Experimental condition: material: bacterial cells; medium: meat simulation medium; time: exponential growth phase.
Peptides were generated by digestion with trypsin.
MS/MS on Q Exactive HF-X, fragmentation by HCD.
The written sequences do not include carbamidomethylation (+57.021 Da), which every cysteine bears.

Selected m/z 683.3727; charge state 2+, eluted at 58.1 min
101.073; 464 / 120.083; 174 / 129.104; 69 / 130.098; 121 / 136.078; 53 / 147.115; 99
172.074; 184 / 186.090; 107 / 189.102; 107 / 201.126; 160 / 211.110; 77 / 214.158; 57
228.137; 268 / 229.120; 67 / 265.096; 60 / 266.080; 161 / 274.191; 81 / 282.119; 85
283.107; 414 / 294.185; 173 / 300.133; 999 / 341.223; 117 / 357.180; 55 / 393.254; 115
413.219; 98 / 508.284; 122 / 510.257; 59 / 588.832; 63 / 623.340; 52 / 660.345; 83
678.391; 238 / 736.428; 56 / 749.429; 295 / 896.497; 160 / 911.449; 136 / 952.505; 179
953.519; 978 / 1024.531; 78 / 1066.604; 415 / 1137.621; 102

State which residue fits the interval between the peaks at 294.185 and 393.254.
A residue mass of 99.068, that of valine (V), matches the observed gap of 99.069.

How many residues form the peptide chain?
Residue count: 13.

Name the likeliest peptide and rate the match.
- NGQIGFAGLDVFK (confidence 99%)

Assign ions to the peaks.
[(147.115, "y1"), (294.185, "y2"), (393.254, "y3"), (508.284, "y4"), (678.391, "y6"), (749.429, "y7"), (896.497, "y8"), (953.519, "y9"), (1066.604, "y10"), (172.074, "b2"), (300.133, "b3"), (413.219, "b4"), (129.104, "y1-H2O"), (588.832, "y11-H2O++"), (283.107, "b3-NH3"), (186.090, "int(GQ)"), (201.126, "int(LD-CO)"), (229.120, "int(LD)"), (357.180, "int(AGLD)"), (101.073, "immonium Q"), (120.083, "immonium F")]

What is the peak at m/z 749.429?
It is y7 at m/z 749.429: the last 7 residues (AGLDVFK), charge 1+.

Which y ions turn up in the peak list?
y1, y2, y3, y4, y6, y7, y8, y9 and y10.